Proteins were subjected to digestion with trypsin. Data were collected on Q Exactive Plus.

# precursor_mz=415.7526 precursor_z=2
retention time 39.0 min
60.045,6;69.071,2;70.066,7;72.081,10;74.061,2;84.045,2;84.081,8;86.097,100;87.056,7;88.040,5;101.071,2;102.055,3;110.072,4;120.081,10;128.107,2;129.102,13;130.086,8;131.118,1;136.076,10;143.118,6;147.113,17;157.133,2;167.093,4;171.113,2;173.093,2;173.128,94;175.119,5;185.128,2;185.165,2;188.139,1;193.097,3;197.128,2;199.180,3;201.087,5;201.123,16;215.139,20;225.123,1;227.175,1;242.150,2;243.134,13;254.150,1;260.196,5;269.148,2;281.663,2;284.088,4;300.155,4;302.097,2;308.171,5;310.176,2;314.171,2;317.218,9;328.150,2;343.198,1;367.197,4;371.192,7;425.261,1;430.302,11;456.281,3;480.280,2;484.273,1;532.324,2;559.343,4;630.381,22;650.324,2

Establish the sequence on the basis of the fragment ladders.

Converting the precursor at m/z 415.7526 (2+) to neutral mass gives 829.491 Da.

y series | from C-terminus | start H2O + H+ (19.018):
y1 147.113: +128.095 = K
y2 260.196: +113.083 = L/I
y3 317.218: +57.022 = G
y4 430.302: +113.084 = L/I
y5 559.343: +129.041 = E
y6 630.381: +71.038 = A
Subtract the last y ion from the whole peptide (MH+): 200.12 = a gap, perhaps L/I + S, or T + V

Sequence with mass gaps: [gap 200.12]AELGLK. Each L may be isoleucine.

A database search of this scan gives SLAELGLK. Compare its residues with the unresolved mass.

SL accounts for the 200.12 gap (calc. 200.116).
Calculated mass 829.491 Da; observed 829.491 Da.

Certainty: very high, 99%
Peak labels:
mz,ion
147.113,y1
260.196,y2
317.218,y3
430.302,y4
559.343,y5
630.381,y6
201.123,b2
129.102,y1-18
130.086,y1-17
254.150,b3-18
60.045,a1
173.128,a2
143.118,internal LG-28
157.133,internal LA-28
171.113,internal LG
173.093,internal AE-28
185.128,internal LA
201.087,internal AE
215.139,internal EL-28
225.123,internal EL-18
243.134,internal EL
300.155,internal ELG
314.171,internal LAE
371.192,internal AELG
84.045,immonium E-18
84.081,immonium K-17
86.097,immonium L/I
102.055,immonium E